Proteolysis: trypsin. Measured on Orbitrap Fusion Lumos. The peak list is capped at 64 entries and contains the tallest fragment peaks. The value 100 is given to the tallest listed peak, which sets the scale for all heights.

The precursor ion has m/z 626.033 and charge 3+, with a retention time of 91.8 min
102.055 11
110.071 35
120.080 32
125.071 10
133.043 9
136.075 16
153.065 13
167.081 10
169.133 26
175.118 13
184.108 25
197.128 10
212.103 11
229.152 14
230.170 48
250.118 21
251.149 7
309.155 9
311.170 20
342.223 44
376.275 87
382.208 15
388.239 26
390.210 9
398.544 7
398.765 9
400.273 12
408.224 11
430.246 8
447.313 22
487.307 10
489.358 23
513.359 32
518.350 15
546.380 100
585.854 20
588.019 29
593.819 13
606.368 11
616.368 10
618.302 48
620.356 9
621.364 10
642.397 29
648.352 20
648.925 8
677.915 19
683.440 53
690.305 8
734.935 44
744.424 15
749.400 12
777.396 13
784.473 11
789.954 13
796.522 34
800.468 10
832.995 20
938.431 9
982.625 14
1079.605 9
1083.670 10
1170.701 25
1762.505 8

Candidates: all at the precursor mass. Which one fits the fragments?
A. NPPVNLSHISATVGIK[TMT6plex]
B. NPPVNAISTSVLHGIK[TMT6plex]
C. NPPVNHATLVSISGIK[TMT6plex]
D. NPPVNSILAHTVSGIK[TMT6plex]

Best fit: B

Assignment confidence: 99%
Fragment ions: 376.275: y1 | 489.358: y2 | 546.380: y3 | 683.440: y4 | 342.223: y4++ | 796.522: y5 | 398.765: y5++ | 982.625: y7 | 1083.670: y8 | 1170.701: y9 | 585.854: y9++ | 642.397: y10++ | 677.915: y11++ | 734.935: y12++ | 784.473: y13++ | 832.995: y14++ | 588.019: y15+++ | 212.103: b2 | 309.155: b3 | 408.224: b4 | 390.210: b4-H2O | 184.108: a2 | 620.356: prec-NH3+++ | 169.133: int. PV-CO | 197.128: int. PV | 251.149: int. LH | 311.170: int. PVN | 382.208: int. PVNA | 110.071: H immonium | 230.170: whole tag